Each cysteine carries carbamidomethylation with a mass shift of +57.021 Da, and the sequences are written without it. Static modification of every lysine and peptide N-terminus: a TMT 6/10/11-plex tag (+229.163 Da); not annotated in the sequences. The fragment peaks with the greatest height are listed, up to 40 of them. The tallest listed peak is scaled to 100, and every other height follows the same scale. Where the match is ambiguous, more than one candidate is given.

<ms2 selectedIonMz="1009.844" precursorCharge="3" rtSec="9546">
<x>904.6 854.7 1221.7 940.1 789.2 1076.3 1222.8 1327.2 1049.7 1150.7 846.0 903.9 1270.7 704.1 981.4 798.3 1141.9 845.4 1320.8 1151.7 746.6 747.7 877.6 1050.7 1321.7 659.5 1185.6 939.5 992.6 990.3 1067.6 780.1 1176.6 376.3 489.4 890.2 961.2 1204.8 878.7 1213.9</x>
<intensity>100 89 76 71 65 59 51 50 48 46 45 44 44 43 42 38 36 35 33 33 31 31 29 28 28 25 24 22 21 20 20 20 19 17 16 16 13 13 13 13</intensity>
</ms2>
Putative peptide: DSVTCAGFSHDSTLVATGDMSGLLK 0.99
Modifications: only the fixed ones
Formula: C123[13C]8H213N31[15N]2O44S2
Theoretical neutral mass: 3026.5095 Da
Intensity explained: 63%
Backbone bonds with an ion: 13 of 24
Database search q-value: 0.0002
From protein: Angio-associated migratory cell protein (AAMP, Q13685)
Residues the ladder does not order: D1-F8, S9-T13
What each peak is: 376.3 (y1), 489.4 (y2), 659.5 (y4), 746.6 (y5), 877.6 (y6), 992.6 (y7), 1049.7 (y8), 1150.7 (y9), 1221.7 (y10), 1320.8 (y11), 981.4 (y17++), 1067.6 (b8), 798.3 (b13++), 854.7 (b14++), 903.9 (b15++), 939.5 (b16++), 990.3 (b17++), 1076.3 (b19++), 1141.9 (b20++), 1213.9 (b22++), 845.4 (b6-H2O or b14-H2O++), 1204.8 (b22-H2O++ or y10-NH3), 878.7 (y6 13C), 1050.7 (y8 13C), 1151.7 (y9 13C), 1222.8 (y10 13C), 1321.7 (y11 13C)

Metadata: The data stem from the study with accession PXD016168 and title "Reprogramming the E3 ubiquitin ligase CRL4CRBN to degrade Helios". The sample was obtained from Homo sapiens. Sample conditions: run type: fraction series; strain: Jurkat; material: cells; health: T-cell acute lymphoblastic leukemia cell line; time: 4 hours; tmt channels: vehicle (DMSO) x3, ALV1 1 µM, ALV2 1 µM; fraction: 22. Digestion protease: trypsin. Instrument = Orbitrap Fusion Lumos; fragmentation = CID. Low-resolution MS/MS; allow 0.5 m/z on fragment masses.